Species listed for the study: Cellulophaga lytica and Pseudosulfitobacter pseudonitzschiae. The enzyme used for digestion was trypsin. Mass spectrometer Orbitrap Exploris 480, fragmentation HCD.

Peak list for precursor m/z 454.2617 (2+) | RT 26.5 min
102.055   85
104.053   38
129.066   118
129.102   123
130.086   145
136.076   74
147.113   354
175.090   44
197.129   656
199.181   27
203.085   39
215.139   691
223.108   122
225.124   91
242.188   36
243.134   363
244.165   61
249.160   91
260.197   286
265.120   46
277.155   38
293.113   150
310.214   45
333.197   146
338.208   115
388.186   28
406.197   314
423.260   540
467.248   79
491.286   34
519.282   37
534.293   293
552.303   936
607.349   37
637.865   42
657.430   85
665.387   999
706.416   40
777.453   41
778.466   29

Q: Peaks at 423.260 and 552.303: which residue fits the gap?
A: Observed difference: 129.043. Matching residue: glutamate (E). Residue mass: 129.043.

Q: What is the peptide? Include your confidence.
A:
1) EIIEYIK: high

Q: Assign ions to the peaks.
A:
a1 102.055
y1-H2O 129.102
y1-NH3 130.086
immonium Y 136.076
y1 147.113
a2 215.139
b2-H2O 225.124
y2-H2O 242.188
b2 243.134
internal YI-CO 249.160
y2 260.197
internal EY-CO 265.120
internal YI 277.155
internal EY 293.113
y5++ 333.197
b3-H2O 338.208
internal IEY-H2O 388.186
internal IEY 406.197
y3 423.260
b4-H2O 467.248
internal IIEY 519.282
y4-H2O 534.293
y4 552.303
y5 665.387
y6 778.466